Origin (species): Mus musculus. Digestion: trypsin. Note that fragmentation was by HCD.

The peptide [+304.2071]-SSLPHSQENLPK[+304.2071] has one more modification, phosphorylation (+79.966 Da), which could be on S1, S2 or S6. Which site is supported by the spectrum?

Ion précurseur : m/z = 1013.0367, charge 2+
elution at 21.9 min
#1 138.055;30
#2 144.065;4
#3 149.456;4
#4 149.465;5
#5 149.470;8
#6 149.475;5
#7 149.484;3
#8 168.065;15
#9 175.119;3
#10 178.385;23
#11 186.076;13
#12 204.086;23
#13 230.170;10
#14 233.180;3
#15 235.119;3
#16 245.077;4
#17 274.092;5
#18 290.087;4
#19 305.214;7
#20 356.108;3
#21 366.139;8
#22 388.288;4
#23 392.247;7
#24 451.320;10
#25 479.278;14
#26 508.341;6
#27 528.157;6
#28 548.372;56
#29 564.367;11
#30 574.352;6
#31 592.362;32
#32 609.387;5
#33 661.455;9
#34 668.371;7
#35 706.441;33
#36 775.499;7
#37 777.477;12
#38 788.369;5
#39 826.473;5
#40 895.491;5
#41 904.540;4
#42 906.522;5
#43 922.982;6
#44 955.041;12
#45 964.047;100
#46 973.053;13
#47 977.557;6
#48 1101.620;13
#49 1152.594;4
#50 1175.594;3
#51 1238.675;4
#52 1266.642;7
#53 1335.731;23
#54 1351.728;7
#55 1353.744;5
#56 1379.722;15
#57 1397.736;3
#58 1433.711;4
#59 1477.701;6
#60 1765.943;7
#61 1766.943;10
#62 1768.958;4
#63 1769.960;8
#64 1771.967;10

A fit to b2 at 479.278, b3 at 592.362 and b5 at 826.473 is obtained with S6 and not with S2. Fits S6, not S1: b1 at 392.247, b2 at 479.278 and b3 at 592.362. Answer: S6 ([+304.2071]-SSLPHS[+79.9663]QENLPK[+304.2071]).

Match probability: 99%
Marked peaks:
235.119 internal-PH
305.214 whole tag
392.247 b1
451.320 y1
479.278 b2
548.372 y2
564.367 a3
574.352 b3-H2O
592.362 b3
661.455 y3
668.371 y9-H3PO4++
775.499 y4
826.473 b5
895.491 b6-H3PO4
904.540 y5
964.047 parent-H3PO4++
1101.620 y7-H3PO4
1152.594 b8-H3PO4
1238.675 y8-H3PO4
1266.642 b9-H3PO4
1335.731 y9-H3PO4
1379.722 b10-H3PO4
1433.711 y9
1477.701 b10